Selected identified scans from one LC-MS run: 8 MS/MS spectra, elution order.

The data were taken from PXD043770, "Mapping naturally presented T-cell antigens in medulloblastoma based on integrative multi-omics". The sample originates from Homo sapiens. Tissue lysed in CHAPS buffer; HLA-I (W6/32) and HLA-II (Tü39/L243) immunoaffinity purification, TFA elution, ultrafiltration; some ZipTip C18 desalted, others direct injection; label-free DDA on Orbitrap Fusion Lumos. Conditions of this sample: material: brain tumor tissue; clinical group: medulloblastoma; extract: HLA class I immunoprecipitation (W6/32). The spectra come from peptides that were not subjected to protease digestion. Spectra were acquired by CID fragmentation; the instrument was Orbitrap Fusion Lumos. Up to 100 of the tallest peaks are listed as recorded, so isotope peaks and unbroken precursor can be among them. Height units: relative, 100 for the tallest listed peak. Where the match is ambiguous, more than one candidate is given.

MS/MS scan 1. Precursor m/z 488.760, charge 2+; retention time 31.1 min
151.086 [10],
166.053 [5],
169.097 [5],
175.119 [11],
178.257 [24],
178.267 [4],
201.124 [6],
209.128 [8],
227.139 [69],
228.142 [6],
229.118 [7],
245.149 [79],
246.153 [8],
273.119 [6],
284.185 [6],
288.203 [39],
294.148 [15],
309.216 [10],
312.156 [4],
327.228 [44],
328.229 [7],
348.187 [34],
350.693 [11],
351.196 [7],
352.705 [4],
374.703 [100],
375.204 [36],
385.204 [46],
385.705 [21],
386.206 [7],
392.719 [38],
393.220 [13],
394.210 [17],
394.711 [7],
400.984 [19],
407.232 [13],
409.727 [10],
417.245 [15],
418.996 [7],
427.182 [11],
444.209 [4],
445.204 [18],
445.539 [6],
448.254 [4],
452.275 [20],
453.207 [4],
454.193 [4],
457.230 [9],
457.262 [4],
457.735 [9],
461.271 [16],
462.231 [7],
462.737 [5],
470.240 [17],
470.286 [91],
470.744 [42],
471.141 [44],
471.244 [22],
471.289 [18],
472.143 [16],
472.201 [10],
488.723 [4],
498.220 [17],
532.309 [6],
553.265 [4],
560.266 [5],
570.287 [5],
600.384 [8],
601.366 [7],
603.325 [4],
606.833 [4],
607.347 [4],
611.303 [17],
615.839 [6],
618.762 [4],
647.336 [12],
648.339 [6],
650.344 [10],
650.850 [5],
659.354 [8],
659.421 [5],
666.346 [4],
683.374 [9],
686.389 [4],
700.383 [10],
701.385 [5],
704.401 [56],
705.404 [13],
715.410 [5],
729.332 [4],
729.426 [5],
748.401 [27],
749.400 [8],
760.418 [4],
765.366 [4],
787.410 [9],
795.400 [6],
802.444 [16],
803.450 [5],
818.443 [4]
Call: TGNPTVIKM[Oxidation]
Confidence: 90%
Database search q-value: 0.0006
Neutral mass: 975.505 Da
Labelled peaks: y1 (166.053), y2 (294.148), y3 (407.232), y5 (607.347), y6 (704.401), y6++ (352.705), y7 (818.443), y7++ (409.727), b3 (273.119), b6 (570.287), b7 (683.374), y6-H2O (686.389), b5-H2O (453.207), b5-NH3 (454.193), b6-NH3 (553.265), b7-NH3 (666.346), y6 M+1 (705.404)

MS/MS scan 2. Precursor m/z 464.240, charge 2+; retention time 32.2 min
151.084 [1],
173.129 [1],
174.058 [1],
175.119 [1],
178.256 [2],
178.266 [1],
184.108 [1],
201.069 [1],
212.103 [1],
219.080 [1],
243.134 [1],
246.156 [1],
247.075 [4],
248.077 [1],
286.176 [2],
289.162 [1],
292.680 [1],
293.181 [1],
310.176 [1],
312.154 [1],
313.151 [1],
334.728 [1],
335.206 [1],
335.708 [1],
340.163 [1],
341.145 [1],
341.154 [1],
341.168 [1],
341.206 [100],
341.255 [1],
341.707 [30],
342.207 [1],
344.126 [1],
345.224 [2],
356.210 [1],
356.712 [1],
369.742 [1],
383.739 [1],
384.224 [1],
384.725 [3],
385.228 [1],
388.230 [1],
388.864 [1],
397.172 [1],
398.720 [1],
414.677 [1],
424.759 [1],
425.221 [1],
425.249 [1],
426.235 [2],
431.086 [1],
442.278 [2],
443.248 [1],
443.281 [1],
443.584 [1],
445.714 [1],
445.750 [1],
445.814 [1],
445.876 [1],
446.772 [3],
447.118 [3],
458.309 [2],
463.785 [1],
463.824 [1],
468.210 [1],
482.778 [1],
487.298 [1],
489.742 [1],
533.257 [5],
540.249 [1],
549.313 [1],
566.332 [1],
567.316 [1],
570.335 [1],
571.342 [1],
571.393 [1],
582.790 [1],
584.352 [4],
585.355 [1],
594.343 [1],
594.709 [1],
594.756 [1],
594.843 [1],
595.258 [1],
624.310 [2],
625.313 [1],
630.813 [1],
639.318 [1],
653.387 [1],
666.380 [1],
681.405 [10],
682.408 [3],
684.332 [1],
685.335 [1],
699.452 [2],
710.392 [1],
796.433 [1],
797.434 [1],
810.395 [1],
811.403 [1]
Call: MDPPVVNR
Confidence: 90%
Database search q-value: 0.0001
Neutral mass: 926.465 Da
Labelled peaks: y1 (175.119), y2 (289.162), y3 (388.230), y4 (487.298), y5 (584.352), y5++ (292.680), y6 (681.405), y6++ (341.206), y7 (796.433), y7++ (398.720), b2 (247.075), b3 (344.126), b5 (540.249), b6 (639.318), a2 (219.080), b2 M+1 (248.077), y6++ M+1 (341.707), y6++ M+2 (342.207), y5 M+1 (585.355), y6 M+1 (682.408), y7 M+1 (797.434)

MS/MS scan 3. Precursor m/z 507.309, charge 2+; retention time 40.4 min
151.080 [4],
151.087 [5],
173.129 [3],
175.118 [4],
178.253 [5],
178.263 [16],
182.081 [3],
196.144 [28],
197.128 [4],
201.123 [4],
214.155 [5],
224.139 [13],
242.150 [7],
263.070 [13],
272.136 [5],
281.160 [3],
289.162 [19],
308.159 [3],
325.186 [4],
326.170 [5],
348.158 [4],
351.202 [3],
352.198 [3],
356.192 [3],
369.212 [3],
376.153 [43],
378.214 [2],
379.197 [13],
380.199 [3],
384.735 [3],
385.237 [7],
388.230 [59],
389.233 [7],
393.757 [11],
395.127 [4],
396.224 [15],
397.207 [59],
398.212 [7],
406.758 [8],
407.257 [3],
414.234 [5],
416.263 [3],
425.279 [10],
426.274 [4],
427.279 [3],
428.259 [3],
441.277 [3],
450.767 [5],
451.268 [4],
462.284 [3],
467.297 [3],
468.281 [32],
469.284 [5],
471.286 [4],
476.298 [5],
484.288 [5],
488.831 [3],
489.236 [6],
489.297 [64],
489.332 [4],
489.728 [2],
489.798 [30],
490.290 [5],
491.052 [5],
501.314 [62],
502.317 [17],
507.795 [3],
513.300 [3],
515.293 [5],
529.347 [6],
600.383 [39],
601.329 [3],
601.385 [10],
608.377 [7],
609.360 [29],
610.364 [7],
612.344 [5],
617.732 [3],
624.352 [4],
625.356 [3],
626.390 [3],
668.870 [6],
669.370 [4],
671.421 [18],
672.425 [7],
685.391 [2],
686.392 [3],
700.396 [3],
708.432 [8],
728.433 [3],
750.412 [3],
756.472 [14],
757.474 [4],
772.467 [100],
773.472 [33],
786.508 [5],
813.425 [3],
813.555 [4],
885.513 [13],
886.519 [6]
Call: QITAVIVNR
Confidence: 99%
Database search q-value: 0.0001
Neutral mass: 1012.603 Da
Labelled peaks: y1 (175.118), y2 (289.162), y3 (388.230), y4 (501.314), y5 (600.383), y6 (671.421), y7 (772.467), b2 (242.150), b4 (414.234), b5 (513.300), b6 (626.390), y2-NH3 (272.136), y4-NH3 (484.288), b2-H2O (224.139), b3-H2O (325.186), b3-NH3 (326.170), b4-H2O (396.224), b4-NH3 (397.207), b6-H2O (608.377), b6-NH3 (609.360), b7-NH3 (708.432), a2 (214.155), y3 M+1 (389.233), b4-NH3 M+1 (398.212), y4 M+1 (502.317), y5 M+1 (601.385), b6-NH3 M+1 (610.364), y6 M+1 (672.425), y7 M+1 (773.472)

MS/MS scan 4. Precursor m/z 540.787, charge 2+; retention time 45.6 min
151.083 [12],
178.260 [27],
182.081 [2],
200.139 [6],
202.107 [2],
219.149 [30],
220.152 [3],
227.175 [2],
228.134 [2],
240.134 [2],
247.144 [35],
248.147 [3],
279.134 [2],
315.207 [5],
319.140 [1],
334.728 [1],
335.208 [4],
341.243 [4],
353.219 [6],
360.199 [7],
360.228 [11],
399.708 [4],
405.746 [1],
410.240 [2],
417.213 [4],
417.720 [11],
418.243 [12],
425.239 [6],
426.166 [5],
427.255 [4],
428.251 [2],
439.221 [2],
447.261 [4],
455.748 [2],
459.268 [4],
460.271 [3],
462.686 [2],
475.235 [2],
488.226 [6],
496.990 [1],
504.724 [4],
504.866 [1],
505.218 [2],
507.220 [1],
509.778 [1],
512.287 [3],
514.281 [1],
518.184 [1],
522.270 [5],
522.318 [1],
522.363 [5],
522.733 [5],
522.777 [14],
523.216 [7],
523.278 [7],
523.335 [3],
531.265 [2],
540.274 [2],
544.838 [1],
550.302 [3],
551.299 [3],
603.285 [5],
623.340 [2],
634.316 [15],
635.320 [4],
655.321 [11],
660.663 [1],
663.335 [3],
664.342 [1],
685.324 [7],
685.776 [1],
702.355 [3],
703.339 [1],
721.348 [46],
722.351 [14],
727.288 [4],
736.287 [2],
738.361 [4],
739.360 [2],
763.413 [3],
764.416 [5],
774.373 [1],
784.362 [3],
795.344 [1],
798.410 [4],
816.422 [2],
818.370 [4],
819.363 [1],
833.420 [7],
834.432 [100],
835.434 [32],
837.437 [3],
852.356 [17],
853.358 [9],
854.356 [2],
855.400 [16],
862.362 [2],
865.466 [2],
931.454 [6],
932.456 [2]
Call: FVISTDGSVR
Confidence: 99%
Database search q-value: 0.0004
Neutral mass: 1079.559 Da
Labelled peaks: y4 (418.243), y6 (634.316), y7 (721.348), y8 (834.432), y8++ (417.720), b2 (247.144), b3 (360.228), b4 (447.261), b6 (663.335), y7-H2O (703.339), y8-H2O (816.422), a2 (219.149), a2 M+1 (220.152), b2 M+1 (248.147), y6 M+1 (635.320), b6 M+1 (664.342), y7 M+1 (722.351), y8 M+1 (835.434)
Looks chimeric with: IIAEPGRYY, 2+, precursor 541.29. Ions: y1 (182.081), b2 (227.175), b4 (427.255), y5 (655.321), y6 (784.362), y7 (855.400)

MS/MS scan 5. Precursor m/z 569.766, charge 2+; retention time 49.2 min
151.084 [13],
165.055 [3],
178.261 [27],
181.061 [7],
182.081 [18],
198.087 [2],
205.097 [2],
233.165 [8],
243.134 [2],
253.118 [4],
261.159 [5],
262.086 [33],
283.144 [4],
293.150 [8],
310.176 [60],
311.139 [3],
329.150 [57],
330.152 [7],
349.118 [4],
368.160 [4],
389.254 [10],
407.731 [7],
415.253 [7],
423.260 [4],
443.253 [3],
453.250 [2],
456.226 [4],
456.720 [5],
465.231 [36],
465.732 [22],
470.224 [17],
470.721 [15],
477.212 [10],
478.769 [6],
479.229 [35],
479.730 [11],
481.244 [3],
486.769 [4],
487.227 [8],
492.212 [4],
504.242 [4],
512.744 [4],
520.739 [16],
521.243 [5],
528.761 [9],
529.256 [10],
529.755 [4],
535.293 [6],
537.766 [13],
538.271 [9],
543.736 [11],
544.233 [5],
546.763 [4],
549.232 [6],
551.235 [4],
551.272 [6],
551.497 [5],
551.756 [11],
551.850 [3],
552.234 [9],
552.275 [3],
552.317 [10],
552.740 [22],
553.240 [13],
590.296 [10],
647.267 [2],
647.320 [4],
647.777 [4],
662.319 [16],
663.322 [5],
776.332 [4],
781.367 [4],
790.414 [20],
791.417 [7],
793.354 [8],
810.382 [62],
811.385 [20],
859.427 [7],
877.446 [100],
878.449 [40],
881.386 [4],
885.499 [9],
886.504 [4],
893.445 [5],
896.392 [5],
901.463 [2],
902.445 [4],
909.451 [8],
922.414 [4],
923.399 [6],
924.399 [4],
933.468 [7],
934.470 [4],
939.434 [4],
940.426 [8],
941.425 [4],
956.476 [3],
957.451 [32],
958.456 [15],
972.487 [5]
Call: NM[Oxidation]SKIGYFY
Confidence: 99%
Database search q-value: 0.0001
Neutral mass: 1137.517 Da
Labelled peaks: y1 (182.081), y2 (329.150), y3 (492.212), y4 (549.232), y5 (662.319), y6 (790.414), y7 (877.446), y8++ (512.744), b2 (262.086), b3 (349.118), b4 (477.212), b5 (590.296), b6 (647.320), b7 (810.382), b8 (957.451), b8++ (479.229), y2-H2O (311.139), y7-H2O (859.427), b2-CH4SO (198.087), b7-NH3 (793.354), b8-H2O (939.434), b8-NH3 (940.426), b8-H2O++ (470.224), prec-CH4SO++ (537.766), int GYF (368.160), int IGYF (481.244), y2 M+1 (330.152), b8-H2O++ M+1 (470.721), b8++ M+1 (479.730), prec-CH4SO++ M+1 (538.271), y5 M+1 (663.322), y6 M+1 (791.417), b7 M+1 (811.385), y7 M+1 (878.449), b8-NH3 M+1 (941.425), b8 M+1 (958.456)

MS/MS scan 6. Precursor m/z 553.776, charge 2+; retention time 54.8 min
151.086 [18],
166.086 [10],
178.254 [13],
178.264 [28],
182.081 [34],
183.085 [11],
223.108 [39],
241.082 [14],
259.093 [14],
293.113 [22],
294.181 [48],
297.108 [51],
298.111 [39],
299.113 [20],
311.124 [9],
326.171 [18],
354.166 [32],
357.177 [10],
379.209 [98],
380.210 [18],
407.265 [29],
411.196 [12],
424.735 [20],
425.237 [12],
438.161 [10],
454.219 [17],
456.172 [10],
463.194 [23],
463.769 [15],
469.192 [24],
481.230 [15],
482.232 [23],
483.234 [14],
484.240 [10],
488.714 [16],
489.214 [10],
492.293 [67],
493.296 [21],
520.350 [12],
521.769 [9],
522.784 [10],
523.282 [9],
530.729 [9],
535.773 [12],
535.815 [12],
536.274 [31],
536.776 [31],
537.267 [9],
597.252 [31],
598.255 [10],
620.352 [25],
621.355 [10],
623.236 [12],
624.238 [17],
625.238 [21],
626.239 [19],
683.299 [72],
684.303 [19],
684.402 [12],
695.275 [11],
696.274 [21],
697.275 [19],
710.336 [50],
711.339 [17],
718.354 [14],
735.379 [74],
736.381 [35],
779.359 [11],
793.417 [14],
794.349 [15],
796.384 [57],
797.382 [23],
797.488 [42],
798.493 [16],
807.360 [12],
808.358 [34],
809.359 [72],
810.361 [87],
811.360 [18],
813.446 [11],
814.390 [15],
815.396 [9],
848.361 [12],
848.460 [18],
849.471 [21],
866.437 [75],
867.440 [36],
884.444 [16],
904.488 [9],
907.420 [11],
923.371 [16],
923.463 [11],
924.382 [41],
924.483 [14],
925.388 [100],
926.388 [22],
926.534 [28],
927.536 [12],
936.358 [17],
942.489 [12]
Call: EEIDQLRGF
Confidence: 99%
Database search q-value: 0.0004
Neutral mass: 1105.537 Da
Labelled peaks: y1 (166.086), y2 (223.108), y3 (379.209), y4 (492.293), y5 (620.352), y6 (735.379), y7 (848.460), y7++ (424.735), b2 (259.093), b7 (884.444), y6-NH3 (718.354), b2-H2O (241.082), b3-H2O (354.166), b4-H2O (469.192), b5-H2O (597.252), b6-H2O (710.336), b7-H2O (866.437), b8-H2O (923.463), int IDQ (357.177), y3 M+1 (380.210), y7++ M+1 (425.237), y4 M+1 (493.296), b5-H2O M+1 (598.255), y5 M+1 (621.355), b6-H2O M+1 (711.339), y6 M+1 (736.381), b7-H2O M+1 (867.440)
Looks chimeric with: EENTNILKF, 2+, precursor 554.29. Ions: y2 (294.181), y3 (407.265), y4 (520.350), b7 (814.390), b8 (942.489)

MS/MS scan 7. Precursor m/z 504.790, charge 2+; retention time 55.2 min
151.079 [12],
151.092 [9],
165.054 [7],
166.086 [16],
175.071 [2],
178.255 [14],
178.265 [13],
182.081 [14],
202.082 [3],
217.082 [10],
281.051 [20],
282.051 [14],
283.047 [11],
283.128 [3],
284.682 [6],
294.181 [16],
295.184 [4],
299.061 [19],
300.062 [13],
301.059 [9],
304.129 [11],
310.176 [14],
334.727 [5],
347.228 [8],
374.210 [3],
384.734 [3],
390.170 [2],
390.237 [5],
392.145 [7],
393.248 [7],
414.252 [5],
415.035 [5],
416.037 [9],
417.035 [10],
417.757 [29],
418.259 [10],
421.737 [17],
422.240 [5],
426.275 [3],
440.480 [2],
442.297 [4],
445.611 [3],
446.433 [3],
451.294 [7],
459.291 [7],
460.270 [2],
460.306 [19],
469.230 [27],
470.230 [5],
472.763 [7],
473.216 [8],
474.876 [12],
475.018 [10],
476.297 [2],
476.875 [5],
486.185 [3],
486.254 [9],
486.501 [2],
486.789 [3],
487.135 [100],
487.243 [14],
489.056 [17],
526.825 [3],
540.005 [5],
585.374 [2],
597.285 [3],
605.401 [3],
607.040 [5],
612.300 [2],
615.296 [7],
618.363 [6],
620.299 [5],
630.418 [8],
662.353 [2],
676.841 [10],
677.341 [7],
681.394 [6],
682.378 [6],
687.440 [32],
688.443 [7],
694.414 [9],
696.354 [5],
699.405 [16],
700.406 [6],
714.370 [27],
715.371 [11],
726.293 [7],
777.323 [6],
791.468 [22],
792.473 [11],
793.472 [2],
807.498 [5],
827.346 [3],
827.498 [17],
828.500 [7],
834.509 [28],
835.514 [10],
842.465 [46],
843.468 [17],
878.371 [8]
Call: SSFGGLILSK
Confidence: 90%
Neutral mass: 1007.565 Da
Labelled peaks: y3 (347.228), y6 (630.418), y7 (687.440), y8 (834.509), y8++ (417.757), b2 (175.071), b7 (662.353), b3-H2O (304.129), y8++ M+1 (418.259), y7 M+1 (688.443), y8 M+1 (835.514)
Looks chimeric with: SEGELVVKF, 2+, precursor 504.27. Ions: y1 (166.086), b2 (217.082), y2 (294.181), y3 (393.248), y5 (605.401), b6 (615.296), b7 (714.370), y7 (791.468), b8 (842.465)

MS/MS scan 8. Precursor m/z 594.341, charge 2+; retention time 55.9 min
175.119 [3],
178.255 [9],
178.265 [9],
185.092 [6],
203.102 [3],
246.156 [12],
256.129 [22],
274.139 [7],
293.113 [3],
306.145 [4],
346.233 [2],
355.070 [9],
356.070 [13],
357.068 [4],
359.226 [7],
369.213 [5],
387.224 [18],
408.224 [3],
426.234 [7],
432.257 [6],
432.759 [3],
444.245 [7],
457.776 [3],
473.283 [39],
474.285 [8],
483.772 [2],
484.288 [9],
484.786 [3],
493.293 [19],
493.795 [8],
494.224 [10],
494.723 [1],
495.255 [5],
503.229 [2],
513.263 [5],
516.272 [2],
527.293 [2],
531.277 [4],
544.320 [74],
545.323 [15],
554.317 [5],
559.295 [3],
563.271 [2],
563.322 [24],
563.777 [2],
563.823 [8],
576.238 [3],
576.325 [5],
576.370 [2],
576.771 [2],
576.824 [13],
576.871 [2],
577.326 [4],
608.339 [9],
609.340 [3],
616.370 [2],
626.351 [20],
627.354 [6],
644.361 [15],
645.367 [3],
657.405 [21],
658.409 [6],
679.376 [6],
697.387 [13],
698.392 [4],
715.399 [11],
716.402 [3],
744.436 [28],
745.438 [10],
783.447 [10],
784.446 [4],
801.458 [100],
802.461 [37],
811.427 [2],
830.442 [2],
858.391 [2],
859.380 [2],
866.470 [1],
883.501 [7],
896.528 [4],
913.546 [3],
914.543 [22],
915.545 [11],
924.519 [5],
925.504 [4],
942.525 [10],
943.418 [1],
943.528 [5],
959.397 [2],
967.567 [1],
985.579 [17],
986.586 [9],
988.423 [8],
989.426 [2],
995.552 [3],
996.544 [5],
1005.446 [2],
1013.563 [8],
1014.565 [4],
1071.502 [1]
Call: TTALGSLANIAR
Confidence: 99%
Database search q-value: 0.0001
Neutral mass: 1186.667 Da
Labelled peaks: y1 (175.119), y2 (246.156), y4 (473.283), y5 (544.320), y6 (657.405), y7 (744.436), y8 (801.458), y9 (914.543), y9++ (457.776), y10 (985.579), y10++ (493.293), b2 (203.102), b3 (274.139), b4 (387.224), b5 (444.245), b6 (531.277), b7 (644.361), b8 (715.399), b10 (942.525), b11 (1013.563), y5-NH3 (527.293), y8-H2O (783.447), y9-H2O (896.528), y10-H2O (967.567), y10-H2O++ (484.288), b2-H2O (185.092), b3-H2O (256.129), b4-H2O (369.213), b5-H2O (426.234), b6-H2O (513.263), b7-H2O (626.351), b8-H2O (697.387), b9-H2O (811.427), b10-H2O (924.519), b10-NH3 (925.504), b11-H2O (995.552), b11-NH3 (996.544), a4 (359.226), a7 (616.370), y4 M+1 (474.285), y10-H2O++ M+1 (484.786), y10++ M+1 (493.795), y5 M+1 (545.323), b7-H2O M+1 (627.354), b7 M+1 (645.367), y6 M+1 (658.409), b8-H2O M+1 (698.392), b8 M+1 (716.402), y7 M+1 (745.438), y8-H2O M+1 (784.446), y8 M+1 (802.461), y9 M+1 (915.545), b10 M+1 (943.528), y10 M+1 (986.586), b11 M+1 (1014.565)